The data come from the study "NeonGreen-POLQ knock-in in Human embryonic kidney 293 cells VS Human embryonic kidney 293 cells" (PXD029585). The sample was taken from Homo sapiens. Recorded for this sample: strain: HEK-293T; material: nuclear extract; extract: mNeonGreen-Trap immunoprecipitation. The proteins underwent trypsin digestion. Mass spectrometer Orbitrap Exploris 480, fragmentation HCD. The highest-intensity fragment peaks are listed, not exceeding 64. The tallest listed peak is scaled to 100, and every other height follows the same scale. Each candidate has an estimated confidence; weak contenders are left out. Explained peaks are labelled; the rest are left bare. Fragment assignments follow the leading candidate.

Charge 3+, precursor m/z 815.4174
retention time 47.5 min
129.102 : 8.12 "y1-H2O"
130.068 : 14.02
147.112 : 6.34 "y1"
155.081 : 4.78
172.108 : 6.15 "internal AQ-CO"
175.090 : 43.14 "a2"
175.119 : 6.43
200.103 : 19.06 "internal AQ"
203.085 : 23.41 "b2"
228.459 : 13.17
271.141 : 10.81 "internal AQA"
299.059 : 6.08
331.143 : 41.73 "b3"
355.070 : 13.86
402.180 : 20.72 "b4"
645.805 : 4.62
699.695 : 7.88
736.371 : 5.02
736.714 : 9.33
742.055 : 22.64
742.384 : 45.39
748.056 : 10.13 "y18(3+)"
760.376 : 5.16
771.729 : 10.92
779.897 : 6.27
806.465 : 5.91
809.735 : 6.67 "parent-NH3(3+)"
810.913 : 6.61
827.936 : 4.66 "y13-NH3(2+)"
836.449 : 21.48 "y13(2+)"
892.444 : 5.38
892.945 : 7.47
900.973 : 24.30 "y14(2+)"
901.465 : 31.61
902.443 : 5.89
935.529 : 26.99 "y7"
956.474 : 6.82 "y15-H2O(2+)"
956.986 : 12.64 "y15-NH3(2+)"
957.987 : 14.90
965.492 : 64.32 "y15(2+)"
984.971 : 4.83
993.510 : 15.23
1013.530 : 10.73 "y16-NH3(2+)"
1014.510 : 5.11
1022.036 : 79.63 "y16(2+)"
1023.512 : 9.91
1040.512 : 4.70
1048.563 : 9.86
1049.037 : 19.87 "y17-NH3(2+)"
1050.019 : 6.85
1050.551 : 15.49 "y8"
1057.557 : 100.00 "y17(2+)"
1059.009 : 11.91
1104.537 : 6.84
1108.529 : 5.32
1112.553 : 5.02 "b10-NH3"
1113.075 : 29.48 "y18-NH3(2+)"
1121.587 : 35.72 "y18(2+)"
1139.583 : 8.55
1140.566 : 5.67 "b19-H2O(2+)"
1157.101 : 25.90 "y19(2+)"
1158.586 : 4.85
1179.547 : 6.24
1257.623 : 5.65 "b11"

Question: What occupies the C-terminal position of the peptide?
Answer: Lysine, K.

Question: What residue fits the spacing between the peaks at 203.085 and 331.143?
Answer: The distance between the peaks is 128.058, which fits the residue mass of glutamine (Q), 128.059.

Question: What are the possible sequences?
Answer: MAQALEELRSQHDEQVRLYK
Certainty: 0.99
Alternative assignments: none found